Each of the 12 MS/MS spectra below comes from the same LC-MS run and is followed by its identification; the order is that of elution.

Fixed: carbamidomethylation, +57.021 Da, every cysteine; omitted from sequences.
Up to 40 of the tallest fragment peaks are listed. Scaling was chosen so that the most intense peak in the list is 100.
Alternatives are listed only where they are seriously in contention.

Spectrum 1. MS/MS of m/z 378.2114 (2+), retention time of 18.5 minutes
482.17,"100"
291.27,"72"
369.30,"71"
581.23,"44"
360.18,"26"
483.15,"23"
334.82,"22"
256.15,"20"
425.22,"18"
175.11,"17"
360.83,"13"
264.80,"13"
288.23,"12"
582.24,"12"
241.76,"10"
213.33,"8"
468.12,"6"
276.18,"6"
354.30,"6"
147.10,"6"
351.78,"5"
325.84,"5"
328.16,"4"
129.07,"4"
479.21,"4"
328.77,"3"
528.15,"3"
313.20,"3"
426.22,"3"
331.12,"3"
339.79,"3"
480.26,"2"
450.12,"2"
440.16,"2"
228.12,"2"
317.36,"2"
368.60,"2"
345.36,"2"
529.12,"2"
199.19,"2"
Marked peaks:
ion	m/z
y(2)	288.23
y(3)	425.22
y(4)	482.17
y(4)²⁺	241.76
y(6)²⁺	334.82
b(4)	331.12
b(5)	468.12
b(3)-H2O	256.15
b(4)-H2O	313.20
a(2)	147.10
y(1) or b(2)	175.11
y(5)²⁺ or b(6)²⁺	291.27
y(5) or b(6)	581.23
precursor-H2O²⁺	369.30
y(3)+i	426.22
y(4)+i	483.15
Candidate sequences:
  SSVGHIR | firm, 99%
Organism: Escherichia coli; Measured neutral mass: 754.408 Da

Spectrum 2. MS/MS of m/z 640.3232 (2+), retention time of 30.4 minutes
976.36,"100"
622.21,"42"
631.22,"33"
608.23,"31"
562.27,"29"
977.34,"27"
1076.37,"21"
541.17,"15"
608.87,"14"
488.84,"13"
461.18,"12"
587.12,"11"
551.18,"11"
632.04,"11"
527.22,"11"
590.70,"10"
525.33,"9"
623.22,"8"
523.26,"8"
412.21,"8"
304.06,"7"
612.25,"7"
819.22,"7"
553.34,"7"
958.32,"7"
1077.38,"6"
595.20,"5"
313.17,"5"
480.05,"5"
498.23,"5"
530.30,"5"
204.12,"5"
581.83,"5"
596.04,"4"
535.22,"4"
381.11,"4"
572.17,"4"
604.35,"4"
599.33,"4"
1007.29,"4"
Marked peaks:
ion	m/z
y(2)	204.12
y(5)	461.18
y(10)	976.36
y(10)²⁺	488.84
y(11)²⁺	562.27
y(12)²⁺	590.70
b(3)	304.06
b(8)	819.22
b(10)	977.34
b(11)	1076.37
y(10)-H2O	958.32
b(11)+i	1077.38
Candidate sequences:
  VGM[Oxidation]PTM[Oxidation]AVTGVGK | firm, 99%
Organism: Escherichia coli; Measured neutral mass: 1278.632 Da

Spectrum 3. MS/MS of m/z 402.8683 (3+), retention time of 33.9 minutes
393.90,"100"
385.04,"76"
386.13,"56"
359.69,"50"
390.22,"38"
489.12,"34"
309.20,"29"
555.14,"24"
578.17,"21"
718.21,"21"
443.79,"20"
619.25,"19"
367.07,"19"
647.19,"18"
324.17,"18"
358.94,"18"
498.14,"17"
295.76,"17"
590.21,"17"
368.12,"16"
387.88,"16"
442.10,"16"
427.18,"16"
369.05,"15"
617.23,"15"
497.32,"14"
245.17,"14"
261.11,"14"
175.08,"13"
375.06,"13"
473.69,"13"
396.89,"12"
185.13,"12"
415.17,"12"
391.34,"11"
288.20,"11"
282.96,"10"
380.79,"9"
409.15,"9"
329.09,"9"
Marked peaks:
ion	m/z
y(3)	261.11
y(4)	390.22
y(5)	489.12
y(5)²⁺	245.17
y(7)	617.23
y(7)²⁺	309.20
b(4)	427.18
b(5)	590.21
b(5)²⁺	295.76
b(6)	647.19
b(6)²⁺	324.17
b(7)	718.21
b(7)²⁺	359.69
b(9)²⁺	473.69
b(8)²⁺ or b(4)-H2O	409.15
precursor-H2O³⁺	396.89
y(4)+i	391.34
Candidate sequences:
  HFAAYGAVEGGK | firm, 99%
Organism: Escherichia coli; Measured neutral mass: 1205.583 Da

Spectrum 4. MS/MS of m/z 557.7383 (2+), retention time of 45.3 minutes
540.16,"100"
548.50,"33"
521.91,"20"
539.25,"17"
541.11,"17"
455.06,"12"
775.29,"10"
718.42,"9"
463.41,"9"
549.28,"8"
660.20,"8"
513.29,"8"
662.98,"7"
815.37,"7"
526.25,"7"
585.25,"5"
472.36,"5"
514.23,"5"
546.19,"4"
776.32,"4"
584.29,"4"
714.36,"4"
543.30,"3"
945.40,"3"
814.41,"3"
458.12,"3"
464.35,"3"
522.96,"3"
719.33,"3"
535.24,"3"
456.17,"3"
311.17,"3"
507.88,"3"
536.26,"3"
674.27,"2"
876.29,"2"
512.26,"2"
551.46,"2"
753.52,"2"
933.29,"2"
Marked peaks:
ion	m/z
y(4)	455.06
y(5)	526.25
b(6)	660.20
b(8)	876.29
b(9)	933.29
precursor-H2O²⁺	548.50
y(4)+i	456.17
Candidate sequences:
  FQPDTASEGY | good, 90%
Organism: Escherichia coli; Measured neutral mass: 1113.462 Da

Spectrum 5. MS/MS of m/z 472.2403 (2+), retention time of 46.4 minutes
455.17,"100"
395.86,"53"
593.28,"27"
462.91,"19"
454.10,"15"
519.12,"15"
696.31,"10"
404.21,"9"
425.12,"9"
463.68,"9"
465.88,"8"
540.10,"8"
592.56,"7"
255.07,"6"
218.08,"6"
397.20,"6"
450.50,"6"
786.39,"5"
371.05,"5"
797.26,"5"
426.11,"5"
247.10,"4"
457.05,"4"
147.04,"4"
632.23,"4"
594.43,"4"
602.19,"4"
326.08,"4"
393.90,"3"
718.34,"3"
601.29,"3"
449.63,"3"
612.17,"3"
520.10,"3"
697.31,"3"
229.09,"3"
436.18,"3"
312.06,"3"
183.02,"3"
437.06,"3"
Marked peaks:
ion	m/z
y(1)	147.04
y(2)	218.08
y(4)	404.21
y(5)	519.12
y(6)	632.23
b(2)	183.02
b(3)	312.06
b(4)	425.12
b(5)	540.10
b(8)	797.26
precursor-H2O²⁺	462.91
y(5)+i	520.10
Candidate sequences:
  [Gln->pyro-Glu]-QAELDSVAK | firm, 99%
Organism: Escherichia coli; Measured neutral mass: 942.466 Da

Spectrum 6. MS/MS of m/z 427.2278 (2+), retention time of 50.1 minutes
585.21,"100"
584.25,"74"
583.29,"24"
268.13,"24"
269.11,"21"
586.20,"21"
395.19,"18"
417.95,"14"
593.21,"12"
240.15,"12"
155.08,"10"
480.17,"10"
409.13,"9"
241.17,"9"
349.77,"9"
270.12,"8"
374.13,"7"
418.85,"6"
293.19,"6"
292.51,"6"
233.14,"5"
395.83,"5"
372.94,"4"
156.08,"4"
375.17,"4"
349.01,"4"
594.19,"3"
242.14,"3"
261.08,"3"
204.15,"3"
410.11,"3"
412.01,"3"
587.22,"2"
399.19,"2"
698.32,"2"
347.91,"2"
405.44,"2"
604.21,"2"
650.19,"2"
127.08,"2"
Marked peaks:
ion	m/z
y(2)	204.15
y(4)	480.17
y(5)	593.21
b(2)	261.08
b(3)	374.13
b(5)	650.19
a(2)	233.14
precursor-H2O²⁺	417.95
y(5)+i	594.19
Candidate sequences:
  M[Oxidation]LIFEGK | good, 85%
Organism: Escherichia coli; Measured neutral mass: 852.441 Da

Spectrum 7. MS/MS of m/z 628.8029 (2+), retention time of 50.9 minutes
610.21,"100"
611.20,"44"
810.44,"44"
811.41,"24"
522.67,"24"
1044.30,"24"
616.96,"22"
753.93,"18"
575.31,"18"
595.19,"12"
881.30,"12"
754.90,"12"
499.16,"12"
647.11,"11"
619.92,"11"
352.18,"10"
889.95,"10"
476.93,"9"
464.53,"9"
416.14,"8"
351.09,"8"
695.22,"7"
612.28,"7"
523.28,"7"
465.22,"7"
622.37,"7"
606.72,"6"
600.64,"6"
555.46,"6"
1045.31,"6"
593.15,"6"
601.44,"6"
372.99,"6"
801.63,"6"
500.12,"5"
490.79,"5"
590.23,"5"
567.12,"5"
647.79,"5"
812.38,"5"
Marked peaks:
ion	m/z
y(5)	567.12
y(6)	695.22
y(7)	881.30
y(8)	1044.30
y(8)²⁺	522.67
precursor-H2O²⁺	619.92
y(8)+i	1045.31
Candidate sequences:
  VIYWQM[Oxidation]TGDK | good, 90%
Organism: Escherichia coli; Measured neutral mass: 1255.591 Da

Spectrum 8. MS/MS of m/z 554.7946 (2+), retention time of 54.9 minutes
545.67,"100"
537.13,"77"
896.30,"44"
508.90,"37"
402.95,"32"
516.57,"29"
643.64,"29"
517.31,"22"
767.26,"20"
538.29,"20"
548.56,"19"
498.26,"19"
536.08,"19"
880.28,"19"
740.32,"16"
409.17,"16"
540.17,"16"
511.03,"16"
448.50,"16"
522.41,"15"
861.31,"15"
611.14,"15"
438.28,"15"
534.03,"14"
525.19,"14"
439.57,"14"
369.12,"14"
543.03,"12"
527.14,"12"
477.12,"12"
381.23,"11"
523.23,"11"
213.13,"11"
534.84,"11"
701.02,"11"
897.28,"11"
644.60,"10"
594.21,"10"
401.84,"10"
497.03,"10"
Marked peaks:
ion	m/z
y(6)	767.26
y(7)	896.30
y(8)²⁺	498.26
b(2)	213.13
precursor-H2O²⁺	545.67
y(7)+i	897.28
Candidate sequences:
  IVEFANM[Oxidation]IR | good, 90%
Organism: Escherichia coli; Measured neutral mass: 1107.575 Da

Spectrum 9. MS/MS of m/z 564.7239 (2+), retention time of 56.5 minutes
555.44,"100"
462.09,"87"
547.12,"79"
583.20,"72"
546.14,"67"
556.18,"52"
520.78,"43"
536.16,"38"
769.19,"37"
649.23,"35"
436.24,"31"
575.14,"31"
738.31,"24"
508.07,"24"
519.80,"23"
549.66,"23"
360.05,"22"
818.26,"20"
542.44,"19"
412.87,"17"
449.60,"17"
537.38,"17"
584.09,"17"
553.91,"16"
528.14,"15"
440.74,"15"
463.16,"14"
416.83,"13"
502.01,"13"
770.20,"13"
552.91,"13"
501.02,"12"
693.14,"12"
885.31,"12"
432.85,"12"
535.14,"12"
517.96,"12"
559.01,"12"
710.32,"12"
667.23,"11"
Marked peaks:
ion	m/z
y(3)	436.24
y(4)	583.20
y(5)	769.19
b(3)	360.05
b(4)	546.14
b(5)	693.14
b(4)-H2O	528.14
precursor-H2O²⁺	555.44
y(4)+i	584.09
y(5)+i	770.20
Candidate sequences:
  DDEWFM[Oxidation]NR | firm, 99%
Organism: Escherichia coli; Measured neutral mass: 1127.433 Da

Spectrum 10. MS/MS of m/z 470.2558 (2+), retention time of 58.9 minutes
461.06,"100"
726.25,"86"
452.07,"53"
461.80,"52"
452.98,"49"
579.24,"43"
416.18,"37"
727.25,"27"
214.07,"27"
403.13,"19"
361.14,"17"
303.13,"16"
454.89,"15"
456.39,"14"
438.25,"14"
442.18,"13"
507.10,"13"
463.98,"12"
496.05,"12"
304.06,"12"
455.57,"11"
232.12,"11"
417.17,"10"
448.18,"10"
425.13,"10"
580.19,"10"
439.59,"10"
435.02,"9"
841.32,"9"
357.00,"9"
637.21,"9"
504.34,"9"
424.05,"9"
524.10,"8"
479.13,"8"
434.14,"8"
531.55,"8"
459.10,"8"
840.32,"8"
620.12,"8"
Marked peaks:
ion	m/z
y(2)	232.12
y(3)	303.13
y(4)	416.18
y(5)	579.24
y(6)	726.25
y(7)	840.32
b(2)	214.07
b(3)	361.14
b(4)	524.10
b(5)	637.21
b(4)-NH3	507.10
b(5)-NH3	620.12
precursor-H2O²⁺	461.06
y(4)+i	417.17
y(5)+i	580.19
y(6)+i	727.25
Candidate sequences:
  VNFYLAGR | firm, 99%
Organism: Escherichia coli; Measured neutral mass: 938.497 Da

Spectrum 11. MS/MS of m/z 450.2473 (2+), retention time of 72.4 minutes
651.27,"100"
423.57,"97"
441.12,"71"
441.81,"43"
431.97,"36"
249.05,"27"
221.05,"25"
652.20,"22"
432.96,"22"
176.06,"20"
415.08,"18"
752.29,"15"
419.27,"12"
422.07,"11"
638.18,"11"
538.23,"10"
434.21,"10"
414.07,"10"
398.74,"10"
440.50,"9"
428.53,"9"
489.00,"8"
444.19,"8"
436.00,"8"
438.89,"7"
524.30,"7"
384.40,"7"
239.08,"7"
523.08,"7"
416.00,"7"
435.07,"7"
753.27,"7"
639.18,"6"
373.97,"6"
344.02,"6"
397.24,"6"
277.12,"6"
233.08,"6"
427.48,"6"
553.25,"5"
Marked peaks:
ion	m/z
y(4)	538.23
y(5)	651.27
y(6)	752.29
b(2)	249.05
b(3)-H2O	344.02
a(2)	221.05
precursor-H2O²⁺	441.12
y(5)+i	652.20
Candidate sequences:
  FTLDYLK | firm, 99%
Organism: Escherichia coli; Measured neutral mass: 898.480 Da

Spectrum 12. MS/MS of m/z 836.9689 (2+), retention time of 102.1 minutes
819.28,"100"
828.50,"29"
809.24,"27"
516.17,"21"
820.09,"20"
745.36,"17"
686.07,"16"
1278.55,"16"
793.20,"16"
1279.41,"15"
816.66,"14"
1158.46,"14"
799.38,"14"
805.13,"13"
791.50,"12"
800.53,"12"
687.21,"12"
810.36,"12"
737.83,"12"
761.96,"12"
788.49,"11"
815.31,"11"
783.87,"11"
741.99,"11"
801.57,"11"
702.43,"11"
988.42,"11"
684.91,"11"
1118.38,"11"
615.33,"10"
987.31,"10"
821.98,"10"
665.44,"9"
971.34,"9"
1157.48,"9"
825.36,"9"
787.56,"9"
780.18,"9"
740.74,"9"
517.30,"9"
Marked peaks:
ion	m/z
y(4)	516.17
y(5)	615.33
y(6)	686.07
y(7)	799.38
y(9)	971.34
y(10)	1118.38
b(7)	702.43
b(10)	987.31
b(12)	1157.48
y(4)+i	517.30
Candidate sequences:
  AGIAEIM[Oxidation]TALAVLQQK | good, 90%
Organism: Escherichia coli; Measured neutral mass: 1671.923 Da

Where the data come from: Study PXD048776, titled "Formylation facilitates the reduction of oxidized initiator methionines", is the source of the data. The sample originates from Escherichia coli. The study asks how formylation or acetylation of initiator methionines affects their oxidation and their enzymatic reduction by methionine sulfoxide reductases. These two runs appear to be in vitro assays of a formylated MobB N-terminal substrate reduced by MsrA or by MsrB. In vitro reduction of oxidized formylated substrate by MsrA or MsrB; peptides analysed on a 30 cm C18 nanoLC column with an Easy nLC-1200 coupled to an Orbitrap Fusion Lumos, positive mode, data-dependent acquisition with CID ion-trap MS2. Conditions of this sample: method: C18 nanoLC, Orbitrap Fusion Lumos, positive mode, DDA CID. Digested with trypsin. These are CID spectra. Fragments were measured at unit resolution, so match them within 0.5 m/z.